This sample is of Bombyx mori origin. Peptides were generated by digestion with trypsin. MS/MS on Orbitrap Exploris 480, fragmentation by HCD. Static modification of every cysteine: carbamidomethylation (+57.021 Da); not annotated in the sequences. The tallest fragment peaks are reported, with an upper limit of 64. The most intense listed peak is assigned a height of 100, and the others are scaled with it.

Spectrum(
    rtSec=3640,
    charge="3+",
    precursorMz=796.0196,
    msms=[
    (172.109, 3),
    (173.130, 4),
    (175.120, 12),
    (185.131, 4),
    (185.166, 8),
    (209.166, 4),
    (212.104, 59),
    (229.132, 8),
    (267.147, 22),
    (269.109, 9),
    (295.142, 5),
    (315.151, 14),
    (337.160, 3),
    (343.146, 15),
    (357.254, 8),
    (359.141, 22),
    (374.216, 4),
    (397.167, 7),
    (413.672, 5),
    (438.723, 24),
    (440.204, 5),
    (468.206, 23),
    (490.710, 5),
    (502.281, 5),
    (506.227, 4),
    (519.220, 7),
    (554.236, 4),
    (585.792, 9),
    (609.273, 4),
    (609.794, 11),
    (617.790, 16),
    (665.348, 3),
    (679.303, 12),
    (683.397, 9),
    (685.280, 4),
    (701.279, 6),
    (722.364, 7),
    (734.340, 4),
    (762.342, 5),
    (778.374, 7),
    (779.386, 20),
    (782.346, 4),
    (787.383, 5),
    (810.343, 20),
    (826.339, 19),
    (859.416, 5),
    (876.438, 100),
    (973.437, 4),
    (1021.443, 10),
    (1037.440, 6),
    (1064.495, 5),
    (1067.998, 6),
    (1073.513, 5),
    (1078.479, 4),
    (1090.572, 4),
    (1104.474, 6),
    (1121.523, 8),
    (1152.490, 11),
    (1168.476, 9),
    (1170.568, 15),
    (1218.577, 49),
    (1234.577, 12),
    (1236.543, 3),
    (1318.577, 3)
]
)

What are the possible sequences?
MHGAAPGGM[Oxidation]PGGMPGGMPGGYQQAR (98%)

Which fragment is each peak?
ion	m/z
y8+	876.438
internal-PGG	212.104
y12+	1218.577
y8++	438.723
b5+	468.206
internal-PGGM[Oxidation]	359.141
y7+	779.386
b9+	826.339
internal-PGGM	343.146
b8+	679.303
y1+	175.120
y12++	609.794
b2+	269.109
b13+	1168.476
y11+	1121.523
y2-NH3+	229.132
y6+	722.364
b12++	519.220
b4+	397.167
b12+	1037.440
b13-CH4SO+	1104.474
b9++	413.672
b9-CH4SO+	762.342
y8-NH3+	859.416
y10+	1064.495
b11++	490.710
y4+	502.281
y3+	374.216
b12-CH4SO+	973.437
y5+	665.348

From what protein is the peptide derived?
Heat shock protein 70B (F8UN42), residues 606 to 630; number of other genes with the same peptide: 1.

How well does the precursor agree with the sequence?
That is an error of +5.6 ppm, since the calculated m/z is 796.0151.

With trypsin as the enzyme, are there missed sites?
None were missed.